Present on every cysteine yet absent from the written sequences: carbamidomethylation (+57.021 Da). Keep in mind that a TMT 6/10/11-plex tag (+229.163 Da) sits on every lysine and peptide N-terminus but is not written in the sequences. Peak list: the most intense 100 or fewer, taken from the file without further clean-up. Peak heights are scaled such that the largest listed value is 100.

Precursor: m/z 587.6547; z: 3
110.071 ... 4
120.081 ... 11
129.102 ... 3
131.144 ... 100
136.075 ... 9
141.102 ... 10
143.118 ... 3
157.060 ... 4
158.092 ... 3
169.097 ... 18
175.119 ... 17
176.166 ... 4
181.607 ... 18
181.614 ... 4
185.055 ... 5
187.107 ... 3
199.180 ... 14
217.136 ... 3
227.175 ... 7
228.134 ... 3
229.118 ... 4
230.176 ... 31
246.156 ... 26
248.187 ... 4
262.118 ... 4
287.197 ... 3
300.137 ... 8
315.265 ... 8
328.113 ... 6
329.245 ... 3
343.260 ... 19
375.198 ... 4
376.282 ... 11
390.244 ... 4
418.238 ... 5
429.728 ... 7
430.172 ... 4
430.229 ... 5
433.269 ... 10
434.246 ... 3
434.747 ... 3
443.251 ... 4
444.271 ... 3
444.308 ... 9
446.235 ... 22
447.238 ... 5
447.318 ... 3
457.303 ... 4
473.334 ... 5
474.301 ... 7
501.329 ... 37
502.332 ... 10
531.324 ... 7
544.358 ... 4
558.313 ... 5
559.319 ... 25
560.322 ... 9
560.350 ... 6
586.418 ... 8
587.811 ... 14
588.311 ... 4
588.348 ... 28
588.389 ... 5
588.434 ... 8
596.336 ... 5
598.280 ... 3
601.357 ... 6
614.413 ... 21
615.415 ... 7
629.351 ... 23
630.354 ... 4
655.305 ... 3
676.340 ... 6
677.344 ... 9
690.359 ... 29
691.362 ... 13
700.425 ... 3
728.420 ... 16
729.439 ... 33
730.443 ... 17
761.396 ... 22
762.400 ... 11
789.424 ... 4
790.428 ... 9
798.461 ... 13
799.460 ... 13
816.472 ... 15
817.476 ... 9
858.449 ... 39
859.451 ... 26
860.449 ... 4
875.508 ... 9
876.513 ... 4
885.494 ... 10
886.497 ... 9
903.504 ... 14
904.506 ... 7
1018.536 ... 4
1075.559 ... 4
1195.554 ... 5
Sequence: ITGIDSSPAMIAEAR
Assignment confidence: 0.99
Next best: none found
Modified residues: only the fixed ones; Theoretical neutral mass: 1759.9341 Da; Mass error: +4.6 ppm; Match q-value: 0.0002; Protein match: Trans-aconitate 2-methyltransferase (tam, Q8XAZ2); Location: 58-72; Organism: Escherichia coli; Stretches of unproven order: I1-T2
Ions assigned:
* 131.14 = reporter
* 141.10 = int(PA-CO)
* 158.09 = y1-NH3
* 169.10 = int(PA)
* 175.12 = y1
* 229.12 = int(ID)
* 246.16 = y2
* 300.14 = int(PAM)
* 375.20 = y3
* 429.73 = y8++
* 430.23 = y8++ isotope
* 444.31 = b2
* 446.24 = y4
* 447.24 = y4 isotope
* 473.33 = a3
* 501.33 = b3
* 502.33 = b3 isotope
* 559.32 = y5
* 560.32 = y5 isotope
* 614.41 = b4
* 615.42 = b4 isotope
* 690.36 = y6
* 691.36 = y6 isotope
* 729.44 = b5
* 730.44 = b5 isotope
* 761.40 = y7
* 762.40 = y7 isotope
* 798.46 = b6-H2O
* 816.47 = b6
* 817.48 = b6 isotope
* 858.45 = y8
* 859.45 = y8 isotope
* 860.45 = y8 2nd isotope
* 875.51 = a7
* 876.51 = a7 isotope
* 885.49 = b7-H2O
* 886.50 = b7-H2O isotope
* 903.50 = b7
* 904.51 = b7 isotope

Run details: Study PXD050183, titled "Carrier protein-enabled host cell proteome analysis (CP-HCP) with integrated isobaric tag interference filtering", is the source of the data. The biological source of the sample is Escherichia coli. Experimental condition: strain: DH5-alpha; material: cell lysate digest; medium: LB broth. Proteins were cut into peptides with trypsin. Recorded with HCD fragmentation (instrument: Orbitrap Fusion).